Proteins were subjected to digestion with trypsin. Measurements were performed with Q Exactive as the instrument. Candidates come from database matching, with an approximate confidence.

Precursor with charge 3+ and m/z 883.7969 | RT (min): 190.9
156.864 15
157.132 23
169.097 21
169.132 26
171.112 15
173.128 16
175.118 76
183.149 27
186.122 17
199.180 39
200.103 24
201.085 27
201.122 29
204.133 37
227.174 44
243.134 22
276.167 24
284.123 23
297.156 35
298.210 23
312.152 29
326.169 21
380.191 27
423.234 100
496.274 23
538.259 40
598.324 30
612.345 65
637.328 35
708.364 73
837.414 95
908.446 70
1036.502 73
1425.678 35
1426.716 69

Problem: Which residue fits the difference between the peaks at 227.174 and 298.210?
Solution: They sit 71.036 apart, and that matches alanine (A) (residue mass 71.037).

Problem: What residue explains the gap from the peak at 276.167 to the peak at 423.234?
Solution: The interval measures 147.067 and matches phenylalanine (F), residue mass 147.068.

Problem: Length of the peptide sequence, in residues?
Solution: Its length is 24 residues.

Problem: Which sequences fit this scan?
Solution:
* LLAETVPAQTTVFLEQAEAVDFTR	probable, 90%
* LVAETLPAQTTVFLEQAEAVDFTR	unlikely, 5%

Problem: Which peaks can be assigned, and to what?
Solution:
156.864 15 unassigned
157.132 23 unassigned
169.097 21 internal PA
169.132 26 unassigned
171.112 15 internal AV
173.128 16 internal TV-28
175.118 76 y_1
183.149 27 unassigned
186.122 17 unassigned
199.180 39 a_2
200.103 24 internal AQ
201.085 27 internal AE
201.122 29 internal TV
204.133 37 unassigned
227.174 44 b_2
243.134 22 internal LE
276.167 24 y_2
284.123 23 unassigned
297.156 35 internal PAQ
298.210 23 b_3
312.152 29 unassigned
326.169 21 unassigned
380.191 27 unassigned
423.234 100 y_3
496.274 23 unassigned
538.259 40 y_4
598.324 30 unassigned
612.345 65 unassigned
637.328 35 y_5
708.364 73 y_6
837.414 95 y_7
908.446 70 y_8
1036.502 73 y_9
1425.678 35 y_12
1426.716 69 unassigned

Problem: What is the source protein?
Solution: Cytosine deaminase (codA, Q9I680), residues 398 to 421.

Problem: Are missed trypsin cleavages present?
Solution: Zero missed sites.

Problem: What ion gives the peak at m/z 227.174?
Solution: m/z 227.174 is assigned as b_2, that is, the first 2 residues (LL), charge 1+.